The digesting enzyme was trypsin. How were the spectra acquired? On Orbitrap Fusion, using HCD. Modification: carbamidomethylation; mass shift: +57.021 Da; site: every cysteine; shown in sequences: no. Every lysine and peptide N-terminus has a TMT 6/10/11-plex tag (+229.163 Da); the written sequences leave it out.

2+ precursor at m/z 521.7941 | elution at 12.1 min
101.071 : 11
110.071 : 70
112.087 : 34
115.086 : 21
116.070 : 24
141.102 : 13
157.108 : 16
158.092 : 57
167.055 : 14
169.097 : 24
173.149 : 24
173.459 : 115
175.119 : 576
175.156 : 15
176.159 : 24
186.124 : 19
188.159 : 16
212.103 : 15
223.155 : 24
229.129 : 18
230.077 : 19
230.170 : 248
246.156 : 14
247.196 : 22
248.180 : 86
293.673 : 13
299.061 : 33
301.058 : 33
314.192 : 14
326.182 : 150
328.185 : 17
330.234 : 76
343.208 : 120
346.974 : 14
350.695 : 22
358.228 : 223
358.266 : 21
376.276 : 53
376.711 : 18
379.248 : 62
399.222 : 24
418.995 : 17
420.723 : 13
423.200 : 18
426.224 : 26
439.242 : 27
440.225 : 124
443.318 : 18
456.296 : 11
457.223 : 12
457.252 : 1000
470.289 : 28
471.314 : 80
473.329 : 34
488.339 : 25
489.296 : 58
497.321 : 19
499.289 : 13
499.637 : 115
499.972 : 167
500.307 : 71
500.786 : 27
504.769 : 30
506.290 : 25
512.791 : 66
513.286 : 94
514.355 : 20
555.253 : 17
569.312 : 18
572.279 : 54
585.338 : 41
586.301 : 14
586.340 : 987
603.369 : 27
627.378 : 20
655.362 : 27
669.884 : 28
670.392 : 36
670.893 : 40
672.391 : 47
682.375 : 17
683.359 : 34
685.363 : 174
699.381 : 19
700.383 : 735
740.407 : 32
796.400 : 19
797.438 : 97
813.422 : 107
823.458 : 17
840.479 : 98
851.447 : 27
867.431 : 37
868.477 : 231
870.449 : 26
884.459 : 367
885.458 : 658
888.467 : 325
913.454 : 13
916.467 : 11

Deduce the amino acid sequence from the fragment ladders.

A precursor at m/z 521.7941 with charge 2+ means a neutral mass of 1041.574 Da.

Here is the y series, read from the C-terminus and starting from water plus a proton (19.018):
y1 175.119: +156.101 = R
y2 246.156: +71.037 = A
y3 343.208: +97.052 = P
y4 457.252: +114.044 = N
y5 572.279: +115.027 = D
y6 685.363: +113.084 = L/I
Step from the last y ion to MH+: 357.22 = Q with the terminal +229.16

Stepping through the b ions from the N-terminus, beginning from a proton (1.007):
b1 358.228: +357.221 = Q with the terminal +229.16
b2 471.314: +113.086 = L/I
b3 586.340: +115.026 = D
b4 700.383: +114.043 = N
b5 797.438: +97.055 = P
b6 868.477: +71.039 = A
Delta mass, final b ion to full peptide (MH+ minus water): 156.09 = R

So the match is QLDNPAR, and its mass works out to 1041.577 Da. The masses do not tell L from I, so that choice is not read from the ladders.

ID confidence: very strong, 99%
Matched peaks: 457.25 y4, 586.34 b3, 700.38 b4, 175.12 y1, 230.17 intact tag, 868.48 b6, 358.23 b1, 685.36 y6, 326.18 y3-NH3, 440.23 y4-NH3, 343.21 y3, 840.48 a6, 797.44 b5, 513.29 precursor-NH3 2+, 471.31 b2, 330.23 a1, 512.79 precursor-H2O 2+, 158.09 y1-NH3, 572.28 y5, 672.39 a4, 112.09 imm(R-NH3), 683.36 b4-NH3, 851.45 b6-NH3, 439.24 y4-H2O, 169.10 internal PA, 230.08 internal DN, 229.13 y4 2+, 443.32 a2, 569.31 b3-NH3, 555.25 y5-NH3, 682.38 b4-H2O, 157.11 y1-H2O, 212.10 internal NP, 246.16 y2, 141.10 internal PA-CO, 101.07 imm(Q)